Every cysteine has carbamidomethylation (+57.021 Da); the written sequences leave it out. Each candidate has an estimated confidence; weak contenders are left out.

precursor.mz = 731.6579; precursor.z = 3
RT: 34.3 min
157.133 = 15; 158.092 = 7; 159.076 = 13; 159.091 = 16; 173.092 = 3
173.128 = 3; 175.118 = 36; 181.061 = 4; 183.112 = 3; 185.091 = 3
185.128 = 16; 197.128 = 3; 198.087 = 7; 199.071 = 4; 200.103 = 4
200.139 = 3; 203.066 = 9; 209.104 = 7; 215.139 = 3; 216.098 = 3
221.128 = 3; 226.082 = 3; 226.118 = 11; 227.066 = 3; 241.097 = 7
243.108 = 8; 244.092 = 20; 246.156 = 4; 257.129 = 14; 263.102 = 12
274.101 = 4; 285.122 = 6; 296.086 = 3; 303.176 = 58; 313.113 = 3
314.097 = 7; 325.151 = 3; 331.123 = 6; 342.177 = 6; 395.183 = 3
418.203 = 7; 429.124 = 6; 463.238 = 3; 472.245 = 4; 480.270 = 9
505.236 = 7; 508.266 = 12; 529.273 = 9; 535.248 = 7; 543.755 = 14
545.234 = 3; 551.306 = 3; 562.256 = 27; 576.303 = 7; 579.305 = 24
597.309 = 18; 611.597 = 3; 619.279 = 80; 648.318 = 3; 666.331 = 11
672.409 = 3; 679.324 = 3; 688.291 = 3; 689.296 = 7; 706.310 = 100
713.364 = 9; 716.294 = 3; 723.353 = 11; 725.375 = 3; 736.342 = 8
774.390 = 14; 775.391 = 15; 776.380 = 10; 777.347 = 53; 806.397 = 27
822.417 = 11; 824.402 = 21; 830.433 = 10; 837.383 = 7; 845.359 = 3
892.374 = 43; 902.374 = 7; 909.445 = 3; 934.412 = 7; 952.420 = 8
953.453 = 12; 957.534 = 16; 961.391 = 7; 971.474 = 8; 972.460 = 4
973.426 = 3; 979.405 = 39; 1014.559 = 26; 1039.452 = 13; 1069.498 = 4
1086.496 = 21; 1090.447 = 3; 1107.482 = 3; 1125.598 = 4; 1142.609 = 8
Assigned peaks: 157.133 a2, 158.092 y1-NH3, 159.076 int. AS, 159.091 imm W, 175.118 y1, 185.128 b2, 198.087 int. QS-H2O, 203.066 int. SD, 209.104 int. HA, 216.098 int. QS, 244.092 int. DQ, 246.156 y2, 263.102 int. FD, 274.101 int. SDA, 303.176 y3, 313.113 int. DQS-H2O, 331.123 int. DQS, 395.183 int. AWH, 418.203 y4, 480.270 a4, 505.236 y5, 508.266 b4, 543.755 b10²⁺, 545.234 y6-NH3, 551.306 a5, 562.256 y6, 579.305 b5, 619.279 y7, 648.318 b6-H2O, 666.331 b6, 706.310 y8, 723.353 b7, 777.347 y9, 806.397 b8-H2O, 824.402 b8, 892.374 y10, 953.453 b9-H2O, 961.391 y11-H2O, 971.474 b9, 979.405 y11, 1086.496 b10, 1090.447 y12-NH3
Assignment: LAWHASGTFDQSDASGGSDGAR
Certainty: very high, 99%
Monoisotopic mass: 2191.9519 Da; Matched intensity: 67%; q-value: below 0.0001; From protein: Plant heme peroxidase family profile domain-containing protein (PTTT1_LOCUS8944, A0A8J9S1J7); Measured neutral mass: 2191.952 Da; Stretches of unproven order: L1-A2, W3-H4

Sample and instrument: Material from Phaeodactylum tricornutum was analysed. Recorded for this sample: material: cells. The proteins were cleaved with trypsin. Tandem mass spectra were obtained on Q Exactive Plus.